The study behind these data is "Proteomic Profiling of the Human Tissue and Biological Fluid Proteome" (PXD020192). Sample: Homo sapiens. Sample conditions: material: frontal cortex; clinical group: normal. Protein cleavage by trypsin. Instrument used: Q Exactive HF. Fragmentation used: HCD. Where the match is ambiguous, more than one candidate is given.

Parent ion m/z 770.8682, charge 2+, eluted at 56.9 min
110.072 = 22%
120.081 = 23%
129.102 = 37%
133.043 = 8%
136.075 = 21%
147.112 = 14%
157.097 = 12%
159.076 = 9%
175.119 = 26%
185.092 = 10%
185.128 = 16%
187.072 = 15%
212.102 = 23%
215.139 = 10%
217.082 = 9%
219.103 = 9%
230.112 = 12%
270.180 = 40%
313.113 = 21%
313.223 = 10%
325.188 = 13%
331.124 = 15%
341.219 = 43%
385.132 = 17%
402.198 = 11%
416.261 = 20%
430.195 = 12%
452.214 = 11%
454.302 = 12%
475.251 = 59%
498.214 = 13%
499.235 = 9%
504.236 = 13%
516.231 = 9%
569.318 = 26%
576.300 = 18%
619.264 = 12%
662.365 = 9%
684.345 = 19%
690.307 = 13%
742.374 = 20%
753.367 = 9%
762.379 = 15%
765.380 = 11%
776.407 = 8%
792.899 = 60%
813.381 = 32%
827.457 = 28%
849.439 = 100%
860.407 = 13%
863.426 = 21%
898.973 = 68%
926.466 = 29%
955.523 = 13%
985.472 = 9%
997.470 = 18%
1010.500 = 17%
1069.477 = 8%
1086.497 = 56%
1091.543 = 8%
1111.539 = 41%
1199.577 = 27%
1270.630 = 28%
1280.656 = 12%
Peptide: DASGVTFTWTPSSGK, almost certain
Mods: none; Elemental formula: C68H101N17O24; Monoisotopic mass: 1539.7205 Da; Error: +0.8 ppm; Share of listed intensity explained: 24%; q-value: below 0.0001; From protein: Immunoglobulin heavy constant alpha 1 (IGHA1, P01876); Species: Homo sapiens; Observed mass: 1539.722 Da; Residues the ladder does not order: D1-A2, S3-G4, P11-G14
Annotated peaks: 120.081 (Imm-F) | 129.102 (y1-H2O) | 147.112 (y1) | 159.076 (a2) | 187.072 (b2) | 313.113 (b4-H2O) | 331.124 (b4) | 402.198 (a5) | 430.195 (b5) | 475.251 (y5) | 576.300 (y6) | 762.379 (y7) | 863.426 (y8) | 1010.500 (y9) | 1111.539 (y10)
Likely also present: GVIALC[+57.0215]IEDGSIHR (2+), giving 157.097 (b2) | 175.119 (y1) | 270.180 (b3) | 341.219 (b4) | 454.302 (b5) | 569.318 (y5) | 684.345 (y6) | 813.381 (y7) | 926.466 (y8) | 1086.497 (y9) | 1199.577 (y10) | 1270.630 (y11)